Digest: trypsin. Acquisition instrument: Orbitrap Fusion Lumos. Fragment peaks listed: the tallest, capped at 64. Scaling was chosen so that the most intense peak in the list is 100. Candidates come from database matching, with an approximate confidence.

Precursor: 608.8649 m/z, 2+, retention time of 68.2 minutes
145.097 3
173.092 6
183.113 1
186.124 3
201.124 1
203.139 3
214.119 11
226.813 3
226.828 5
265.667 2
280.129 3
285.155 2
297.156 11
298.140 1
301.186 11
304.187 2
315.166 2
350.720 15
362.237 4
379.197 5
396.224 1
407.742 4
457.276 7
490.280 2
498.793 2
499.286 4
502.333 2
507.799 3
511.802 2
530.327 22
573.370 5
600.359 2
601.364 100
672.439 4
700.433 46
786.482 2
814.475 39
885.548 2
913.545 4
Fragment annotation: y2 +AI = 203.139; y3 +T = 304.187; b1 +[+304.2071]-G = 362.237; b3 +PA = 530.327; b4 +A = 601.364; b5 +V = 700.433; b6 +N = 814.475; b7 +V = 913.545; y5-18 = 499.286; a3 = 502.333; a4 = 573.370; a5 = 672.439; a6 = 786.482; a7 = 885.548; int. TA-28 = 145.097; int. TA = 173.092; int. VT-18 = 183.113; int. VN-28 = 186.124; int. VT = 201.124; int. VN = 214.119; int. AVN = 285.155; int. NVT-18 = 297.156; int. NVT = 315.166
Match: [+304.2071]-GPAAVNVTAI [near certain, 99%]
PTMs: a TMTpro tag on the N-terminus
Formula: C48[13C]7H94N12[15N]2O16
Mass error: +0.4 ppm
Bonds covered: 7 of 9
Order taken from the database: P2-A3, A9-I10